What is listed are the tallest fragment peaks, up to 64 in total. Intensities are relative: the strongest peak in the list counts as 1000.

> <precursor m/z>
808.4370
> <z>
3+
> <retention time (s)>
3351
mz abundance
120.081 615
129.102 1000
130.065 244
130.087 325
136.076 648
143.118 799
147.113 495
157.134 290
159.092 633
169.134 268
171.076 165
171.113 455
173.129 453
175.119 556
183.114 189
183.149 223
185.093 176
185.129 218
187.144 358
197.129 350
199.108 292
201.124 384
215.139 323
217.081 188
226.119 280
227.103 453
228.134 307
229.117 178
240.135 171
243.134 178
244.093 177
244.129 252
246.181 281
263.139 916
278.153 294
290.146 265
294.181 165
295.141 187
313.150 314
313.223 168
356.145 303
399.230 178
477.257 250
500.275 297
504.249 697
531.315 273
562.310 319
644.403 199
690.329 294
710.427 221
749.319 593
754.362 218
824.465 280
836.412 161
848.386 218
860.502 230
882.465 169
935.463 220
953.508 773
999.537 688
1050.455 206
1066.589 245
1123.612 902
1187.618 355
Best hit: ELRPTLNELGISTPEELGLDKV - very strong
Mods: none
Molecular formula: C106H179N27O37
Precursor error: -2.6 ppm
Bonds covered: 12 of 21
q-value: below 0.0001
Species: Mus musculus
Peptide ends: one end was not made by the enzyme
Order not fixed by the main ion series: E1-L2, P4-L6, S12-T13, P14-E16, G18-D20, K21-V22
Peak assignments:
b10	1123.612
b8	953.508
y9	999.537
y11	1187.618
a2	215.139
b10++	562.310
int PEE	356.145
y9++	500.275
y2	246.181
b7	824.465
y5	531.315
b8++	477.257
b9	1066.589
b6	710.427
y6	644.403
b3	399.230
b2	243.134
b4-NH3++	240.135

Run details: organism=Mus musculus. Peptides were generated by digestion with trypsin. Mass spectrometer Q Exactive HF, fragmentation HCD.